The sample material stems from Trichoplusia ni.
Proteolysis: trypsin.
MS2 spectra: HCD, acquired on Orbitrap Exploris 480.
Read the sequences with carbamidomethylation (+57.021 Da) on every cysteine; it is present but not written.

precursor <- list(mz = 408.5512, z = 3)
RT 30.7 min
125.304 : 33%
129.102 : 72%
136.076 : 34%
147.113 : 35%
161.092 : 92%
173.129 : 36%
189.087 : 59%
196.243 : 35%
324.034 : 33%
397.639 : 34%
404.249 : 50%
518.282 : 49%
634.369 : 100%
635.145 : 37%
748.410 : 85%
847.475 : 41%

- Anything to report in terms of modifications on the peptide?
  No, none to report.

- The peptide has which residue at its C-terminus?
  Lysine, i.e. K.

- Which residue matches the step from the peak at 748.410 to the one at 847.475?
  Observed 99.065, residue mass 99.068, matched to valine (V).

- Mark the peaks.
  {"129.102": "y1-H2O", "147.113": "y1", "161.092": "a2", "189.087": "b2", "518.282": "y9(2+)", "634.369": "y5", "748.410": "y6", "847.475": "y7"}

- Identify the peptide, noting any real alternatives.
  #1 TSSTVNPRSFK: 99%

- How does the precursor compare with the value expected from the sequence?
  Computed m/z 408.5508, giving +1.0 ppm error.